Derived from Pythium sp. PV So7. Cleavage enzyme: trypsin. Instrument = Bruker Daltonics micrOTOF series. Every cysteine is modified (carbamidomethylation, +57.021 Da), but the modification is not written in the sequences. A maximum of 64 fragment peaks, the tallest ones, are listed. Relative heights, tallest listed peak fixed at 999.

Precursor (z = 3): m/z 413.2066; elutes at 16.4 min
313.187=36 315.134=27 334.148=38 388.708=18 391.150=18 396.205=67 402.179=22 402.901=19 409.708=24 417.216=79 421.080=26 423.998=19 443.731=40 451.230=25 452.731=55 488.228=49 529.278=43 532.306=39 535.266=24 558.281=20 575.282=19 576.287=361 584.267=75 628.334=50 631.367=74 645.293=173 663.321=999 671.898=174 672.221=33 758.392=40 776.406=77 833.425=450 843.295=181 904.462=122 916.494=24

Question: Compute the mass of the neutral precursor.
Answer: M = (m/z − 1.00728) × 3 = 1236.598 Da.

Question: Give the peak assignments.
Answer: 576.287 [y4], 663.321 [y5], 776.406 [y6], 388.708 [y6(2+)], 833.425 [y7], 417.216 [y7(2+)], 904.462 [y8], 452.731 [y8(2+)], 575.282 [b6], 558.281 [y4-H2O], 758.392 [y6-H2O], 443.731 [y8-H2O(2+)], 313.187 [int(AAGI)], 402.179 [int(YTH)]

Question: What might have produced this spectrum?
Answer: FDAAGISYTHR
Estimated confidence: 99%

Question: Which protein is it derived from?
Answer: Isocitrate dehydrogenase [NADP] (Poli38472_003917, A0A8K1FNR6, Pythium oligandrum), residues 259 to 269 (other genes whose proteins hold it: 1).

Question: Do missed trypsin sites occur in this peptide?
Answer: Count: 0.